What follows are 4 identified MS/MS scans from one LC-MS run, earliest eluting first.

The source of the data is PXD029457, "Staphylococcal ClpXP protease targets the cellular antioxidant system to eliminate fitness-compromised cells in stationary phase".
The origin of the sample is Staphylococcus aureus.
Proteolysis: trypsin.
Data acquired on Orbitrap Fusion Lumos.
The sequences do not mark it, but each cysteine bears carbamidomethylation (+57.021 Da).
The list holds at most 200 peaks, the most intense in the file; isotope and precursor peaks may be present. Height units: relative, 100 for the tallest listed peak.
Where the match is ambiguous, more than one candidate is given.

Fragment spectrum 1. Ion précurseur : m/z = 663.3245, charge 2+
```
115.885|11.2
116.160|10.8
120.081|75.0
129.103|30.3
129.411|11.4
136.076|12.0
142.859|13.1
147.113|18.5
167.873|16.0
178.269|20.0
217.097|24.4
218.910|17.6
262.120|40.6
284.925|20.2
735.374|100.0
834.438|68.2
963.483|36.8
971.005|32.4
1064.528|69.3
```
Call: FNTEVTENLMK (very high)
Formula: C57H92N14O20S
Mass error: +0.9 ppm
Matched intensity: 70%
Residues the ladder does not order: F1-N2, T6-M10
Ions assigned:
- 120.081: F immonium
- 129.103: y1-H2O
- 147.113: y1
- 262.120: b2
- 735.374: y6
- 834.438: y7
- 963.483: y8
- 1064.528: y9

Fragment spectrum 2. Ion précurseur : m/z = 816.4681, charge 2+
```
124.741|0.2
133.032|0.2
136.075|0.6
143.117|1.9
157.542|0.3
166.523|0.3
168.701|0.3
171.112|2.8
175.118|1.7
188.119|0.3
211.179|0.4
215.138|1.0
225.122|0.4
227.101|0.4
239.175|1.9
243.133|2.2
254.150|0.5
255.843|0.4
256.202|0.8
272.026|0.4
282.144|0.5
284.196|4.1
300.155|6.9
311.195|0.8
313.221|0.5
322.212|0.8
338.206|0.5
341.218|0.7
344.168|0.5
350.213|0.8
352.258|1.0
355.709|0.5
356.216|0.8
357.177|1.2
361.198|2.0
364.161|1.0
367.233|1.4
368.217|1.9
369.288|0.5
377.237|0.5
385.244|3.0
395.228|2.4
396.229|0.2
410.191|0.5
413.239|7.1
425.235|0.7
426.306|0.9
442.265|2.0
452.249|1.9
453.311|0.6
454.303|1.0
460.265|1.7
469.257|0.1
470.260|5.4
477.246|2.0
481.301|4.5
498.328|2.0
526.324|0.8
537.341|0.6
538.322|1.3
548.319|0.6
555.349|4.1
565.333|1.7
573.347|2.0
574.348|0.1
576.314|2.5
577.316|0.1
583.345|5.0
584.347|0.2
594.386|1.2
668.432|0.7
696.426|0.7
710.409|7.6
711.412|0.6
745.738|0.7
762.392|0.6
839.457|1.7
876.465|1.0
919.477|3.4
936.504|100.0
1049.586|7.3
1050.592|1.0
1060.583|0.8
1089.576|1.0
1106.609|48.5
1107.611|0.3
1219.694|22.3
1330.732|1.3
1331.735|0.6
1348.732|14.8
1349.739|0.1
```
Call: LGIELGIPEHLVWR (very high)
Formula: C77H122N20O19
Mass error: +1.3 ppm
Matched intensity: 87%
Residues the ladder does not order: L1-G2
Ions assigned:
- 143.117: a2
- 171.112: b2
- 175.118: y1
- 215.138: int. IE-CO
- 225.122: int. IE-H2O
- 227.101: int. PE
- 243.133: int. IE
- 256.202: a3
- 282.144: int. GIE-H2O
- 284.196: b3
- 300.155: int. GIE
- 338.206: int. IEL-H2O
- 344.168: y2-NH3
- 356.216: int. IEL
- 361.198: y2
- 364.161: int. PEH
- 385.244: a4
- 395.228: b4-H2O
- 396.229: b4-H2O isotope
- 413.239: b4
- 460.265: y3
- 477.246: int. IPEH
- 498.328: a5
- 526.324: b5
- 555.349: a6
- 565.333: b6-H2O
- 573.347: y4
- 574.348: y4 isotope
- 576.314: int. PEHLV
- 577.316: int. PEHLV isotope
- 583.345: b6
- 584.347: b6 isotope
- 668.432: a7
- 696.426: b7
- 710.409: y5
- 711.412: y5 isotope
- 762.392: int. PEHLVW
- 839.457: y6
- 919.477: y7-NH3
- 936.504: y7
- 1049.586: y8
- 1050.592: y8 isotope
- 1089.576: y9-NH3
- 1106.609: y9
- 1107.611: y9 isotope
- 1219.694: y10
- 1330.732: y11-H2O
- 1331.735: y11-H2O isotope
- 1348.732: y11
- 1349.739: y11 isotope

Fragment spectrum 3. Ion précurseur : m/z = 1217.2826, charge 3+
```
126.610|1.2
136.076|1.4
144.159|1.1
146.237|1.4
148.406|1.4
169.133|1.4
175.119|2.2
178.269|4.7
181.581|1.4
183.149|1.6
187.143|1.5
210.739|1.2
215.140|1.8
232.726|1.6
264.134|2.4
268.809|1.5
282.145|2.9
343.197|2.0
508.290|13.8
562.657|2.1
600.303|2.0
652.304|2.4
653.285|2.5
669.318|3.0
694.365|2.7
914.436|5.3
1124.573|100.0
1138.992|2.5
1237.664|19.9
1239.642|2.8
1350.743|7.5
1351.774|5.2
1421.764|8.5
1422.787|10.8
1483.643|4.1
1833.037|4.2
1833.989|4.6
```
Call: TLQAGESVSYGATYTATDPTTIALLPIGYADGYLR (high)
Formula: C164H253N39O55
Mass error: +1.7 ppm
Matched intensity: 74%
Residues the ladder does not order: T1-L2, A4-E6, S7-D18, P19-I22, P26-I27, G28-Y29, A30-D31, G32-L34
Ions assigned:
- 136.076: Y immonium
- 175.119: y1
- 187.143: a2
- 215.140: b2
- 343.197: b3
- 508.290: y4
- 600.303: b6
- 669.318: b7-H2O
- 694.365: y6
- 914.436: y8
- 1124.573: y10
- 1237.664: y11
- 1350.743: y12
- 1421.764: y13
- 1833.989: y17

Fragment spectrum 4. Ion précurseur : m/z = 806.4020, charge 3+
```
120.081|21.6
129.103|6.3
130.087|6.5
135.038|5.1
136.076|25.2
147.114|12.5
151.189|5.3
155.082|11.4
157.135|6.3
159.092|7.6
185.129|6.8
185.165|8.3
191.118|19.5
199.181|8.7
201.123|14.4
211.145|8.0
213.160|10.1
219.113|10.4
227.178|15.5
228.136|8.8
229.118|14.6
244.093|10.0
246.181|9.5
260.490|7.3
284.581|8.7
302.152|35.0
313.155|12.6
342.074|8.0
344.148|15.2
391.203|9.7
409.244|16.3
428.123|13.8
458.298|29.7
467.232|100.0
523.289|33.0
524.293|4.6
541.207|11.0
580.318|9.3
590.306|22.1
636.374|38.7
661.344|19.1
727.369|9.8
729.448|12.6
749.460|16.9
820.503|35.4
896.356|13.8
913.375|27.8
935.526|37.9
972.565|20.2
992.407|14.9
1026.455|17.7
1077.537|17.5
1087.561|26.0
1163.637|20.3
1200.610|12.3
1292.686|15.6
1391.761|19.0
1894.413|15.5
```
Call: AFYSNSNEIVEDLDAIINYVK (very high)
Formula: C109H165N25O37
Mass error: +1.8 ppm
Matched intensity: 55%
Residues the ladder does not order: A1-F2, Y3-E8, D12-L13
Ions assigned:
- 120.081: F immonium
- 129.103: y1-H2O
- 130.087: y1-NH3
- 136.076: Y immonium
- 147.114: y1
- 157.135: int. AI-CO
- 185.129: int. AI
- 185.165: int. IV-CO
- 191.118: a2
- 199.181: int. II-CO
- 201.123: int. VE-CO
- 213.160: int. IV
- 219.113: b2
- 227.178: int. II
- 228.136: int. IN
- 229.118: int. VE
- 244.093: int. NE
- 246.181: y2
- 344.148: int. VED
- 391.203: int. INY
- 409.244: y3
- 523.289: y4
- 524.293: y4 isotope
- 636.374: y5
- 749.460: y6
- 820.503: y7
- 896.356: b8-NH3
- 913.375: b8
- 935.526: y8
- 1026.455: b9
- 1163.637: y10
- 1292.686: y11
- 1391.761: y12